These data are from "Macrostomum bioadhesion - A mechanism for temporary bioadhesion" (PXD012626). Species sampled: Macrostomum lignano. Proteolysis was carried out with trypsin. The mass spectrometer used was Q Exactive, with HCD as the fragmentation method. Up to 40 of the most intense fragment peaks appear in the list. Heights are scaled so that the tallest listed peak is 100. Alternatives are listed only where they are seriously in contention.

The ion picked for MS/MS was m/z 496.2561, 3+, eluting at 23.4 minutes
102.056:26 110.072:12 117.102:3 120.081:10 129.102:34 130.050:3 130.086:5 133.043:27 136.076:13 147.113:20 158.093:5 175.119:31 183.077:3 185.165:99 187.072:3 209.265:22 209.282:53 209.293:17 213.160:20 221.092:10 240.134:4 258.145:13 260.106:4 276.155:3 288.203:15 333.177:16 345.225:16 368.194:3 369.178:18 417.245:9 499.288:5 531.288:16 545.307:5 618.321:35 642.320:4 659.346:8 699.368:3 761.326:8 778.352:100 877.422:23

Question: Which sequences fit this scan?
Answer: KEQLEAENQELR, probability 0.99

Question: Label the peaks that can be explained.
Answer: 175.119 y(1) | 288.203 y(2) | 417.245 y(3) | 545.307 y(4) | 659.346 y(5) | 258.145 b(2) | 499.288 b(4) | 699.368 b(6) | 158.093 y(1)-NH3 | 642.320 y(5)-NH3 | 240.134 b(2)-H2O | 368.194 b(3)-H2O | 369.178 b(3)-NH3 | 102.056 E immonium

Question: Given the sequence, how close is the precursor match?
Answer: +2.8 ppm, based on a calculated m/z of 496.2547.

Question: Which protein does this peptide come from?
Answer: c-Myc-binding protein (BOX15_Mlig003992g1, A0A267DXN0), residues 76 to 87.

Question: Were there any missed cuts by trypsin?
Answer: No cut occurred after K1, so the count is 1.

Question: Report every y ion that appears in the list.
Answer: y1, y2, y3, y4 and y5.